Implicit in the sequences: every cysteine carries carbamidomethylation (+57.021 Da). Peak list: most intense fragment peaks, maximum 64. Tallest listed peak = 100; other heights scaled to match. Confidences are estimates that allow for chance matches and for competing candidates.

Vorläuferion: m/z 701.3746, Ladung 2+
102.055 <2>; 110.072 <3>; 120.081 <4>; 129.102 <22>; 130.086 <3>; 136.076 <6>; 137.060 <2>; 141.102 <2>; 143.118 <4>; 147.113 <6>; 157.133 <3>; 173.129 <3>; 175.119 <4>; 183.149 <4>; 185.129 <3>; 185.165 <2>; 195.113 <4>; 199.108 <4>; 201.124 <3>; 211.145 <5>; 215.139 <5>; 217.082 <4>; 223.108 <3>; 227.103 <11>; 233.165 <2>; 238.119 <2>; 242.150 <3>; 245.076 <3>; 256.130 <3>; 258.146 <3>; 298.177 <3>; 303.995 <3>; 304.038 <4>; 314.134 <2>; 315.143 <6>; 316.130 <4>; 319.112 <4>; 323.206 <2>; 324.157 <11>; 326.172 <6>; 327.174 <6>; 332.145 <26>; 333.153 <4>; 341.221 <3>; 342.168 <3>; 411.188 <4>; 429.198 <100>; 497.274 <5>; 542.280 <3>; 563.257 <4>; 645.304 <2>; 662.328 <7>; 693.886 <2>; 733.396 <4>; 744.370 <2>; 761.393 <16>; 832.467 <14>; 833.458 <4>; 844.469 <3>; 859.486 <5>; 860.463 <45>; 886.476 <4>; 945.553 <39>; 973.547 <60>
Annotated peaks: y3 (332.15), y4 (429.20), y5 (542.28), b4 (563.26), b5 (662.33), b6 (761.39), b7 (860.46), b8 (973.55), y2-H2O (217.08), y3-H2O (314.13), y4-H2O (411.19), b5-NH3 (645.30), b6-NH3 (744.37), a6 (733.40), a7 (832.47), a8 (945.55), int(LP-CO) (183.15), int(PP) (195.11), int(PE-CO) (199.11), int(LP) (211.15), int(PE) (227.10), int(PPE) (324.16), imm E (102.06), imm Y (136.08)
Sequence: NRYEVVVLPPES (almost certain)
Molecular formula: C63H100N16O20
Monoisotopic mass: 1400.7300 Da
Precursor error: +3.3 ppm
Bonds covered: 6 of 11
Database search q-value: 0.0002
Observed mass: 1400.735 Da
Stretches of unproven order: N1-E4, P10-S12

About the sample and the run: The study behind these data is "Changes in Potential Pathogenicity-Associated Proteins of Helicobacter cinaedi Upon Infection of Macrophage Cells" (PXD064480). Sample from Helicobacter cinaedi CCUG 18818 = ATCC BAA-847. The sample: strain: ATCC BAA-847. Protease for the digest: trypsin. The experiment used Q Exactive HF as its mass spectrometer.